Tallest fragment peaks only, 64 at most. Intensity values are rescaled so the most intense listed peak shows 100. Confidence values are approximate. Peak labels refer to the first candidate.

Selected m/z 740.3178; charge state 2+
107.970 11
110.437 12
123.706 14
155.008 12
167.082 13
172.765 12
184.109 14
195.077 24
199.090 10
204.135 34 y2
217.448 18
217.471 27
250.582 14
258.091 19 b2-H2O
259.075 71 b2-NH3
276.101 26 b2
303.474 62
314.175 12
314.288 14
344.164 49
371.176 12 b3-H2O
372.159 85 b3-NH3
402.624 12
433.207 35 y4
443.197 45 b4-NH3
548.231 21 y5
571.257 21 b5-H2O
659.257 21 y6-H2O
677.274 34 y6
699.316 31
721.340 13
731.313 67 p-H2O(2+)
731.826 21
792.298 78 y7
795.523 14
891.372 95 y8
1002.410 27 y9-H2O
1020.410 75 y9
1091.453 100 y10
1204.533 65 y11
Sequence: QM[+15.9949]IAEVDEDNDGK (secure)
Modifications: oxidation on M2 | Formula: C58H94N16O27S | Calculated mass: 1478.6195 Da | Matched intensity: 69% | Bonds covered: 9 of 12 | Species: Drosophila melanogaster | Stretches of unproven order: Q1-M2, N10-D11, G12-K13

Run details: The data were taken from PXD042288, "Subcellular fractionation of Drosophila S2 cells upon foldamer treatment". This sample is of Drosophila melanogaster origin. Sample details: material: cultured cells; medium: Schneider's Drosophila medium; time: 48 h. Protein cleavage by trypsin. For these measurements the instrument was Q Exactive HF and fragmentation was done by HCD.